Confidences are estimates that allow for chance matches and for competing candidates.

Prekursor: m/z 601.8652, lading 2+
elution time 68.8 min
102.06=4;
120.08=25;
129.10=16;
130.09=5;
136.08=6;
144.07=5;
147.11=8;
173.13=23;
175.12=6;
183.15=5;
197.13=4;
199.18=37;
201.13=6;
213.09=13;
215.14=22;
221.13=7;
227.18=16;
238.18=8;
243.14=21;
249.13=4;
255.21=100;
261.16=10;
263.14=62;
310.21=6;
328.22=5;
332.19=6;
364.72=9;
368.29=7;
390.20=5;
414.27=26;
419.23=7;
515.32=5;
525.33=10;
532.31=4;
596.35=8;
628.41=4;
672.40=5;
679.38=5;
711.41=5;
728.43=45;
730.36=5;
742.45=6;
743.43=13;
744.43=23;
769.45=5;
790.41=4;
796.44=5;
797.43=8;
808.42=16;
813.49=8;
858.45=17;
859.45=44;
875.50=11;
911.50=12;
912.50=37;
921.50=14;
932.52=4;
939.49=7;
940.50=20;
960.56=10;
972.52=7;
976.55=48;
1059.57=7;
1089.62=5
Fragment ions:
102.06  imm(E)
120.08  imm(F)
175.12  y1
199.18  a2
227.18  b2
310.21  b3-H2O
328.22  b3
364.72  y6 2+
711.41  y6-NH3
728.43  y6
875.50  y7
976.55  y8
Peptide call: IITFPLETIR
Estimated confidence: almost certain
Mods: none | Theoretical neutral mass: 1201.7071 Da | Share of listed intensity explained: 24% | Bonds covered: 4 of 9 | Measured neutral mass: 1201.716 Da | Order taken from the database: P5-I9

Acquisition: Sample source (organism): Saccharomyces cerevisiae. The sample: material: mitochondria; genotype: fmp40 deletion; method: Orbitrap Exploris 480, DDA positive mode. For digestion, trypsin was used. Peptide fragmentation: HCD.